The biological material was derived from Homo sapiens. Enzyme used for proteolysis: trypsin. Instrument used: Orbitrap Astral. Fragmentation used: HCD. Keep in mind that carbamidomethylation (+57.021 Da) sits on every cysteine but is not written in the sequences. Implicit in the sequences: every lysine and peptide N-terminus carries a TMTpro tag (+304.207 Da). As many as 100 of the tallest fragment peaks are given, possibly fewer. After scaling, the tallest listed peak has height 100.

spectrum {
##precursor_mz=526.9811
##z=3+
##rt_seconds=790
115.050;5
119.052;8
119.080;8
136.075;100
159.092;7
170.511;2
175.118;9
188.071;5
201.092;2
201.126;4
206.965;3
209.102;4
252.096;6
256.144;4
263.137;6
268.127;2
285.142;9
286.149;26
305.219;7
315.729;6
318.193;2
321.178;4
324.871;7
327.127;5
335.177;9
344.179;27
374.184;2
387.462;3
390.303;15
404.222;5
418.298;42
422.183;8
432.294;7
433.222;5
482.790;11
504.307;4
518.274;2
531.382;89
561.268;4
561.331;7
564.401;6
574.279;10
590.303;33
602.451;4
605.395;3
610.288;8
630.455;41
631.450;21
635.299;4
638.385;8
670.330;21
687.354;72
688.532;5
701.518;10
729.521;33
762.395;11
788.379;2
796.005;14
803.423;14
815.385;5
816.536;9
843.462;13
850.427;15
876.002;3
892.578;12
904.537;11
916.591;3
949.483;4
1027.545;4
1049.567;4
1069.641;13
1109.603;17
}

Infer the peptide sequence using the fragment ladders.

The precursor sits at m/z 526.9811 with charge 3+, so the neutral mass is 1577.921 Da.

y series, reading in from the C-terminus, initial value water plus a proton (19.018):
y1 175.118: +156.100 = R
y3 404.222: +229.104 = tentatively Q + T, order unknown
y4 590.303: +186.081 = W
y5 687.354: +97.051 = P
y6 850.427: +163.073 = Y
y7 949.483: +99.056 = V
The last y ion falls 629.45 short of MH+, which corresponds to an open gap

b series | from N-terminus | start H+ (1.007):
b1 418.298: +417.291 = L/I with the terminal +304.21
b2 531.382: +113.084 = L/I
b3 630.455: +99.073 = V
b4 729.521: +99.066 = V
b5 892.578: +163.057 = Y

Partial sequence: LLVVYPW[229.104]R. L = Leu or Ile.

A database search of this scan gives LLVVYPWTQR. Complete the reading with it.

TQ weighs 229.106, for the gap of 229.104.
The whole peptide comes to 1577.925 Da, against 1577.921 measured.

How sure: firm, 99%
Ion assignments: {"y1": 175.118, "y3": 404.222, "y4": 590.303, "y5": 687.354, "y5^2": 344.179, "y6": 850.427, "y7": 949.483, "b1": 418.298, "b2": 531.382, "b3": 630.455, "b4": 729.521, "b5": 892.578, "y2-17": 286.149, "y5-17": 670.330, "y5-18^2": 335.177, "a1": 390.303, "a3": 602.451, "a4": 701.518, "int VY": 263.137, "imm Y": 136.075, "imm W": 159.092}